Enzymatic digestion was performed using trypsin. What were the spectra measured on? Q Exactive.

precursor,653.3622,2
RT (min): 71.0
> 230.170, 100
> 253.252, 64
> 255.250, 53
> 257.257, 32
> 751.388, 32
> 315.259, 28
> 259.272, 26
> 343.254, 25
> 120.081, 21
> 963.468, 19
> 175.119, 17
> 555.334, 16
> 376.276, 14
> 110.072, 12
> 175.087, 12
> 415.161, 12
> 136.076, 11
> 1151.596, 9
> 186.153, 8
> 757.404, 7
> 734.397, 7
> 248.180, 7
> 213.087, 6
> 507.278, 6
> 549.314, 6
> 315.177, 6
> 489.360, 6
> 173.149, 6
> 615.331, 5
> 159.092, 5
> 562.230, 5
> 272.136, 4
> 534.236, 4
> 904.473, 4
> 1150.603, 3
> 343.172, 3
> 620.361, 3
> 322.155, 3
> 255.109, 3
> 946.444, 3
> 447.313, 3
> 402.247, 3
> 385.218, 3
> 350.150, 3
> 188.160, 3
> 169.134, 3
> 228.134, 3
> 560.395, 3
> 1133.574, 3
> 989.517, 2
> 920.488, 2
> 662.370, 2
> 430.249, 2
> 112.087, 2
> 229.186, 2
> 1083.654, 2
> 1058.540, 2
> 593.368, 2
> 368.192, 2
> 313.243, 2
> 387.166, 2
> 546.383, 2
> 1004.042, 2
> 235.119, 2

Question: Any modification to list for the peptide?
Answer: Yes, it bears a TMT 6/10/11-plex tag on the N-terminus and oxidation on W4.

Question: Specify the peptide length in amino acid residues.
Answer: The peptide has 8 residues.

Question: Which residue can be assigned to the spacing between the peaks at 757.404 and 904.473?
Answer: Observed difference: 147.069. Matching residue: phenylalanine (F). Residue mass: 147.068.

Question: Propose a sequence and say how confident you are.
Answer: (tmt)-IPDW(ox)FLNR (fairly high, 90%)

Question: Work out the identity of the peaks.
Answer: 230.170 cleaved tag; 751.388 y5; 315.259 a1; 343.254 b1; 120.081 F immonium; 963.468 y7; 175.119 y1; 555.334 b3; 415.161 int(PDW(ox)); 757.404 b4; 549.314 y4; 159.092 W immonium; 562.230 int(PDW(ox)F); 272.136 y2-NH3; 904.473 b5; 946.444 y7-NH3; 402.247 y3; 385.218 y3-NH3; 112.087 R-NH3 immonium